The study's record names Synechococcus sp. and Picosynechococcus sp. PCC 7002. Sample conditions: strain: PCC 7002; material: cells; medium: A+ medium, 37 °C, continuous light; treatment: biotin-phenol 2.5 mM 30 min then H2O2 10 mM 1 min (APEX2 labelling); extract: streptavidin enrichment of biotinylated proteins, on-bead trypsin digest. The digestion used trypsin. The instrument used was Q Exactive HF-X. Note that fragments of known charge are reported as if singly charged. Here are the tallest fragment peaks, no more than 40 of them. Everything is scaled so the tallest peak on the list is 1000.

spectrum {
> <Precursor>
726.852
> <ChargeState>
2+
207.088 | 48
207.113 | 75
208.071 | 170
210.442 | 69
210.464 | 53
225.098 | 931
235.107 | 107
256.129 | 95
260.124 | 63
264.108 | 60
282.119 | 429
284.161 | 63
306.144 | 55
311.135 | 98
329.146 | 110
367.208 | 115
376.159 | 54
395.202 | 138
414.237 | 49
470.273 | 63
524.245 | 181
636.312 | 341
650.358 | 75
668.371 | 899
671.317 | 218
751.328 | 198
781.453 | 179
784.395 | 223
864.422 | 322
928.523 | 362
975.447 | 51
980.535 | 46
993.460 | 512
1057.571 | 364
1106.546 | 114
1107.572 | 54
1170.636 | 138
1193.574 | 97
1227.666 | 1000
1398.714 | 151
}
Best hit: TGTSIELDGSVW[+31.9898]R, good
Molecular formula: C61H97N17O24
Share of listed intensity explained: 22%
Cleavages seen: 6 of 12
Neutral mass: 1451.689 Da
Residues the ladder does not order: T1-T3, G9-R13
Assigned peaks:
  636.312 y5
  751.328 y6
  864.422 y7
  993.460 y8
  1106.546 y9
  1193.574 y10
  260.124 b3
  376.159 y2-NH3
  975.447 y8-H2O
  329.146 b4-H2O